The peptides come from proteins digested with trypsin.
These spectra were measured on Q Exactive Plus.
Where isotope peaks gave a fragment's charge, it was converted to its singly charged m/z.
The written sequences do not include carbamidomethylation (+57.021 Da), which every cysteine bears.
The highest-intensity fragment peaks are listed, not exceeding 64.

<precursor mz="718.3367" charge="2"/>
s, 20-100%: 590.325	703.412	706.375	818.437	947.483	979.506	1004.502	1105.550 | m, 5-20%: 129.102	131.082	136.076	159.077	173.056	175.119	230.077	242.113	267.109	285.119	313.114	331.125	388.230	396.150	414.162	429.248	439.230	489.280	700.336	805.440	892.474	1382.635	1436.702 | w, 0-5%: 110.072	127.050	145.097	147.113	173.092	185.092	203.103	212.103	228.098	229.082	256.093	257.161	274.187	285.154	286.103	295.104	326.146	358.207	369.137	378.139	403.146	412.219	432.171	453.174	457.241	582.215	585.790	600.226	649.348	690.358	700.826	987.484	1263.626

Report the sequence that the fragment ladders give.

Since the precursor at m/z 718.3367 has charge 2+, its neutral mass is 1434.659 Da.

Series: y; read from: C-terminus; start: water plus a proton (19.018):
y1 175.119: +156.101 = R
y2 274.187: +99.068 = V
y3 388.230: +114.043 = N
y4 489.280: +101.050 = T
y5 590.325: +101.045 = T
y6 703.412: +113.087 = L/I
y7 818.437: +115.025 = D
y8 947.483: +129.046 = E
y9 1004.502: +57.019 = G
y10 1105.550: +101.048 = T
y12 1263.626: +158.076 = possibly A + S, or G + T
Gap from the last y ion to MH+: 172.04 = possibly D + G

b-ion ladder, read starting at the N-terminus, from a single proton (1.007):
b2 173.056: +172.049 = possibly D + G
b3 230.077: +57.021 = G
b4 331.125: +101.048 = T
b5 432.171: +101.046 = T

So far the sequence reads [172.049 Da]GTTGEDLTTNVR, with masses in place of the unread parts. Mass does not tell L from I, so L stands for either.

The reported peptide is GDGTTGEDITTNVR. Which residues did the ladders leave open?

172.049 Da is GD, whose residues add up to 172.048.
Calculated mass 1434.659 Da; observed 1434.659 Da.

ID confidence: 0.99
Fragment annotation: 175.12 y1, 274.19 y2, 388.23 y3, 489.28 y4, 590.33 y5, 703.41 y6, 818.44 y7, 947.48 y8, 1004.50 y9, 1105.55 y10, 1263.63 y12, 173.06 b2, 230.08 b3, 331.13 b4, 432.17 b5, 257.16 y2-NH3, 987.48 y9-NH3, 313.11 b4-H2O, 414.16 b5-H2O, 600.23 b7-H2O, 131.08 internal GT-CO, 159.08 internal GT, 185.09 internal TT-H2O, 203.10 internal TT, 403.15 internal TGED